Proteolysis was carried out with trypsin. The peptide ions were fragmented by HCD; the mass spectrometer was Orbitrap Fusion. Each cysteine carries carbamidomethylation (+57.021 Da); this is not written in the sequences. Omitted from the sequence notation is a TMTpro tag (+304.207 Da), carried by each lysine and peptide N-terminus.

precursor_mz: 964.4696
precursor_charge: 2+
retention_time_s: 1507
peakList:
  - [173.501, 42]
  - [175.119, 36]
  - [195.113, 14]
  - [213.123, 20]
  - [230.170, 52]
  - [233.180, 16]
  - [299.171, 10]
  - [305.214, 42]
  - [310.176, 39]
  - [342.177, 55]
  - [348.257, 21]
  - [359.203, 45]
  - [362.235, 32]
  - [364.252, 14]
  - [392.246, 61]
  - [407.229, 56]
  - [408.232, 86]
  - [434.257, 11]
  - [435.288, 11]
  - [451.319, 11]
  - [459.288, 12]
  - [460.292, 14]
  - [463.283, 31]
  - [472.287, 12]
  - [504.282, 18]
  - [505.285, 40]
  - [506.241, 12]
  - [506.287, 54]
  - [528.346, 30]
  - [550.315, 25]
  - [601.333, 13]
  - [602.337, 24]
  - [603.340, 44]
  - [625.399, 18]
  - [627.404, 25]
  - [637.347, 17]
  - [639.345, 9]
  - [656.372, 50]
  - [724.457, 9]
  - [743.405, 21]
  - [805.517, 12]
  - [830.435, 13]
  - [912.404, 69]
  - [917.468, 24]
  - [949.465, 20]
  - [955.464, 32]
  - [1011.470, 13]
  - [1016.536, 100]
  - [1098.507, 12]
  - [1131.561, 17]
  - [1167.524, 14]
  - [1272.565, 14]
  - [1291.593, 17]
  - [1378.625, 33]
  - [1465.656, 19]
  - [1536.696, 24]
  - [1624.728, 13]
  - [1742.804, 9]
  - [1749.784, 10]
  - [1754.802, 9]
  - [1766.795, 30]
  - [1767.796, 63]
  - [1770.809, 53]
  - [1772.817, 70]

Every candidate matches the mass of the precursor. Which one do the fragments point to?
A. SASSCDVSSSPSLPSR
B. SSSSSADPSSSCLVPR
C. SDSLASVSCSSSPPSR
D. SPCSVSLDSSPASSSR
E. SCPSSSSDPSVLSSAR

Answer A: SASSCDVSSSPSLPSR.

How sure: 99%
Fragment ions:
y1: 175.119
y3: 359.203
y4: 472.287
y6: 656.372
y7: 743.405
y8: 830.435
y9: 917.468
y10: 1016.536
y11: 1131.561
y12: 1291.593
y13: 1378.625
y14: 1465.656
y15: 1536.696
b1: 392.246
b2: 463.283
b3: 550.315
b4: 637.347
b6: 912.404
b7: 1011.470
b8: 1098.507
b10: 1272.565
y3-NH3: 342.177
y6-NH3: 639.345
b9-H2O: 1167.524
a1: 364.252
a2: 435.288
parent-H2O++: 955.464
intact tag: 305.214